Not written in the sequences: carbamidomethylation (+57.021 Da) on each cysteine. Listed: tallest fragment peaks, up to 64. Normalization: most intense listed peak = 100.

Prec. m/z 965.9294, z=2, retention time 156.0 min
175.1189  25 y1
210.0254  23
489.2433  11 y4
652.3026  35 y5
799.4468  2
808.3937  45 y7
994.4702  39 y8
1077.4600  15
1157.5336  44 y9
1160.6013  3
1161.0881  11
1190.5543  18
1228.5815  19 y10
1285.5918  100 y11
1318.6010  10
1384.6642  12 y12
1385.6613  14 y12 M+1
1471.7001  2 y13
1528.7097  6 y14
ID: ASDEGSVGAYWGVYNAER
Estimated confidence: 0.99
Other possibilities: none in contention
Mass error: -2.6 ppm
Share of listed intensity explained: 81%
Backbone bonds with an ion: 11 of 17
From protein: Beta-monoglucosyldiacylglycerol synthase (PP_1526, Q88MP4)
Protein's organism: Pseudomonas putida

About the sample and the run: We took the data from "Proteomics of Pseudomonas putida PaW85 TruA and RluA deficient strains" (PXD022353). Sample origin: Pseudomonas putida KT2440. Sample conditions: strain: PaW85 (KT2440 isogenic); material: whole cells; genotype: rluA deletion; medium: M9 glucose + casamino acids; time: mid-log phase. Digestion was done with trypsin. Source instrument: LTQ Orbitrap XL.